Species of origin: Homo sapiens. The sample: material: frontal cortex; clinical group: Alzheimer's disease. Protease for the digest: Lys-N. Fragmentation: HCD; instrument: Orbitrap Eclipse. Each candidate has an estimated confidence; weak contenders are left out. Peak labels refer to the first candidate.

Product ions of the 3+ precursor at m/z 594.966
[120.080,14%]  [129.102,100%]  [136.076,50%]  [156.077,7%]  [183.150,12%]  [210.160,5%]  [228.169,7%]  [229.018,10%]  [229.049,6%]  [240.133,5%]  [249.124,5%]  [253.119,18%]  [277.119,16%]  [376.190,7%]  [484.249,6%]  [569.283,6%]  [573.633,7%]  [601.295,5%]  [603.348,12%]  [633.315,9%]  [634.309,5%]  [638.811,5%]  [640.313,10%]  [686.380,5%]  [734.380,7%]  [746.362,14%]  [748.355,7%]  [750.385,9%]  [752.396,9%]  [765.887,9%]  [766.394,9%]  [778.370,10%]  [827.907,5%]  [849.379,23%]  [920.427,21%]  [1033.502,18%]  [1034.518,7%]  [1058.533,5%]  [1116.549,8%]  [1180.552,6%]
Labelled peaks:
m/z 253.12: y2 +YA
m/z 633.32: y5 +RSH
m/z 849.38: y7 +TD
m/z 920.43: y8 +A
m/z 1033.50: y9 +L
m/z 1180.55: y10 +M(ox)
m/z 640.31: y11^2 +V
m/z 778.37: y13^2 +FE
m/z 827.91: y14^2 +V
m/z 228.17: b2 +KV
m/z 603.35: b5 +FEV
m/z 750.39: b6 +M(ox)
m/z 765.89: b13^2
m/z 1116.55: y10-CH4SO
m/z 746.36: y13-CH4SO^2
m/z 210.16: b2-H2O
m/z 573.63: p-CH4SO^3
m/z 249.12: internal-FE-CO
m/z 277.12: internal-FE
m/z 376.19: internal-VFE
m/z 120.08: imm F
m/z 136.08: imm Y
m/z 766.39: b13^2 13C
Top candidate: KVFEVM(ox)LATDRSHYA
Certainty: confident
Elemental formula: C79H123N21O24S
Bond coverage: 9 of 14
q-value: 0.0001
Protein's organism: Homo sapiens
Order not fixed by the main ion series: F3-E4, T9-D10, R11-H13, Y14-A15